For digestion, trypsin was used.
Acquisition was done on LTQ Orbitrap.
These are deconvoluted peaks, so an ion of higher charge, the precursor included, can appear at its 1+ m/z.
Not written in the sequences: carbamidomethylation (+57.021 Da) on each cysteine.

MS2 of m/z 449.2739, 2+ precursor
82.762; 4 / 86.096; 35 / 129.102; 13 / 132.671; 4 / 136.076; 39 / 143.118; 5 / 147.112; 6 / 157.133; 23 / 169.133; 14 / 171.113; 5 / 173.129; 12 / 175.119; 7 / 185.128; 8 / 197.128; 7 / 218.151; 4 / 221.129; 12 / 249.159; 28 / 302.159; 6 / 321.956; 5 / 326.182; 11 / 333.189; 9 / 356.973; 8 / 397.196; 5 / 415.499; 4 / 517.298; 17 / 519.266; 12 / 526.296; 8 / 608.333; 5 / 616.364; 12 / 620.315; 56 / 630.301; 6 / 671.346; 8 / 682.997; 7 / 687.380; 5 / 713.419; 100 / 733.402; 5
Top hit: ALPVEGIAK (confidence 98%)
Modified residues: none | Formula: C41H72N10O12 | Calculated monoisotopic mass: 896.5331 Da | Bond coverage: 5 of 8 | Taxon: Treponema denticola | Order not shown by the fragments: A1-L2, E5-I7
Peak labels:
* 86.096 = imm L/I
* 129.102 = y1-H2O
* 147.112 = y1
* 157.133 = a2
* 185.128 = b2
* 218.151 = y2
* 517.298 = y5
* 616.364 = y6
* 713.419 = y7